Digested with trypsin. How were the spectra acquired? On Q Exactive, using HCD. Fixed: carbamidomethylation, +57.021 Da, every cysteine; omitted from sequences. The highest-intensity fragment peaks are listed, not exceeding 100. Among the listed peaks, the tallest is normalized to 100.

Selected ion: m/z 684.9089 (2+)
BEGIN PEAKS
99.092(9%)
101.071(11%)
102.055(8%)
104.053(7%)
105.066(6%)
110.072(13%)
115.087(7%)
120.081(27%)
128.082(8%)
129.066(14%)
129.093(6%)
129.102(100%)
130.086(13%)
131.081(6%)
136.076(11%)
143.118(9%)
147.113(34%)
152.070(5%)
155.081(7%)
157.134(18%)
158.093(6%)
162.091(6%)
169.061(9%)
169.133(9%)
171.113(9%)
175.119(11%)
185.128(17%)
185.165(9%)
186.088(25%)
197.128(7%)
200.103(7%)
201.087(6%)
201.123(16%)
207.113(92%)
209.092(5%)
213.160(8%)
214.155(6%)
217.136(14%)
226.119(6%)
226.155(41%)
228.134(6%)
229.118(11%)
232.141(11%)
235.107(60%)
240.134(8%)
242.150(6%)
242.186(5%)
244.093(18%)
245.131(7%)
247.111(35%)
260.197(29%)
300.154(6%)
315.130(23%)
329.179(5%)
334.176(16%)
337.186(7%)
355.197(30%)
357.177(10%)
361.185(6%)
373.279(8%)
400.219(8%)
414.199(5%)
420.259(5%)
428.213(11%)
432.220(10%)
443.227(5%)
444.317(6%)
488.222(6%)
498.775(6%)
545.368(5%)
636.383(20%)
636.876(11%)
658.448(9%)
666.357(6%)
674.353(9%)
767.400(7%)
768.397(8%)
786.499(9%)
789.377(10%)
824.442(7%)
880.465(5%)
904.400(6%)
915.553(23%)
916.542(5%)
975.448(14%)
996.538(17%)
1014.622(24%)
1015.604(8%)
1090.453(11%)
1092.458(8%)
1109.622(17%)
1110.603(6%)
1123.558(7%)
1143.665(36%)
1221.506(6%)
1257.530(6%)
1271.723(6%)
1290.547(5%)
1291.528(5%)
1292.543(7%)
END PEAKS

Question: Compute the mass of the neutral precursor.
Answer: With 1.00728 as the proton mass, (m/z − 1.00728) × 2 = 1367.803 Da.

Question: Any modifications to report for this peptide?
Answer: The answer is no.

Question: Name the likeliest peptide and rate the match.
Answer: {"PKEVEQLTAILK": 0.99}

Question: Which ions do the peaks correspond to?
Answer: 101.071 immonium Q, 102.055 immonium E, 129.102 y1-H2O, 130.086 y1-NH3, 147.113 y1, 226.155 b2, 242.186 y2-H2O, 260.197 y2, 337.186 b3-H2O, 355.197 b3, 357.177 int. VEQ, 373.279 y3, 444.317 y4, 498.775 b9^2, 545.368 y5, 636.383 y11^2, 658.448 y6, 786.499 y7, 824.442 b7, 915.553 y8, 996.538 b9, 1014.622 y9, 1109.622 b10, 1143.665 y10

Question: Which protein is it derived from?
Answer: NAD-dependent protein deacetylase (cobB, E6MGV3, Pseudoramibacter alactolyticus), residues 2 to 13.

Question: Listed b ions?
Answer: b2, b3, b7, b9 and b10.

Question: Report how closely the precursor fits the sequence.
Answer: theoretical_mz=684.9085; error=+0.6 ppm.